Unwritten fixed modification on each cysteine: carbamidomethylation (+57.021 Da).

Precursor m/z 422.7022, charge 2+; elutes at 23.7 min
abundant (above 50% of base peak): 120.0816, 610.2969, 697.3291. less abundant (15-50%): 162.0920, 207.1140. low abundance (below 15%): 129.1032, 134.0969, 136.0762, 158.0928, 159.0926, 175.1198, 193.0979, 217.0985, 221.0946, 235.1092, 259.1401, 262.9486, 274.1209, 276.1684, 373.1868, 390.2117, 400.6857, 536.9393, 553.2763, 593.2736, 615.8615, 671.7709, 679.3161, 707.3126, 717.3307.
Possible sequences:
* FSGYNTR, probability 0.99
PTMs: none | Chemical formula: C37H53N11O12 | Theoretical neutral mass: 843.3875 Da | Precursor error: +2.8 ppm | Bonds covered: 6 of 6 | Protein match: Isoamyl acetate-hydrolyzing esterase 1 homolog (IAH1, Q2TAA2) | Residues: 54-60 | Neutral mass: 843.390 Da | Order not shown by the fragments: none
Ions assigned: immonium F 120.0816, immonium Y 136.0762, y1-NH3 158.0928, y1 175.1198, int GY-CO 193.0979, a2 207.1140, b2-H2O 217.0985, int GY 221.0946, b2 235.1092, y2-NH3 259.1401, b3-H2O 274.1209, y2 276.1684, y3-NH3 373.1868, y3 390.2117, y4 553.2763, y5-NH3 593.2736, y5 610.2969, y6-H2O 679.3161, y6 697.3291

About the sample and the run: Sample organism: Homo sapiens. The peptide ions were fragmented by HCD.